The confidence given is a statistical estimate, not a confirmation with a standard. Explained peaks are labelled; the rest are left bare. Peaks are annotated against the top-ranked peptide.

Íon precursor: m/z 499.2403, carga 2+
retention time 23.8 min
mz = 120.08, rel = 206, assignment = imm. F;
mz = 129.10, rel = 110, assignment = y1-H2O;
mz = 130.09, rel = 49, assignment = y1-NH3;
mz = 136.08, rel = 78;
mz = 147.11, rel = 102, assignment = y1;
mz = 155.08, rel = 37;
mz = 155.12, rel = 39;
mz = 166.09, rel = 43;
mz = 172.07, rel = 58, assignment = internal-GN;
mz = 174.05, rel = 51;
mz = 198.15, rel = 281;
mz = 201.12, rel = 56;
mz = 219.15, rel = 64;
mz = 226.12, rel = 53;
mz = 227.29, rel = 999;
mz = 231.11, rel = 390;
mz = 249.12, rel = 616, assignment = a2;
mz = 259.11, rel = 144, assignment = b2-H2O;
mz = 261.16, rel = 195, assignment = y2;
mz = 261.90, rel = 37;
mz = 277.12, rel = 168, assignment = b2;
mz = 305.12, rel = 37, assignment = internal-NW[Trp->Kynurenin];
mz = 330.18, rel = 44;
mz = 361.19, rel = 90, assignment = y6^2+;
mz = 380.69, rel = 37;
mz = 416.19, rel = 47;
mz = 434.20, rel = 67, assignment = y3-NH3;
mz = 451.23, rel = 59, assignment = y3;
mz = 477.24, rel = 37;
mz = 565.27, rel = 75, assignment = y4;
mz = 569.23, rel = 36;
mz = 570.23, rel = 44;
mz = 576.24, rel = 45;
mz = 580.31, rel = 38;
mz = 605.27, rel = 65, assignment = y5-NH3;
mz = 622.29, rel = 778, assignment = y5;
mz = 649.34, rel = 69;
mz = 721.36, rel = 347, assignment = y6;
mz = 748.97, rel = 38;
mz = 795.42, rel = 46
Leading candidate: EFVGNW[Trp->Kynurenin]NK (confidence 0.90)
Molecular formula: C45H64N12O14
Mass error: -0.4 ppm
Backbone bonds with an ion: 6 of 7
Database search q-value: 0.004
Observed mass: 996.466 Da

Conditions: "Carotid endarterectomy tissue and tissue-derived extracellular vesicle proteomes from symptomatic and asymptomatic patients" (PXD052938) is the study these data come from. Sampled organism(s): Homo sapiens. The peptides result from digestion with trypsin. Spectra were acquired by HCD fragmentation; the instrument was Orbitrap Exploris 480.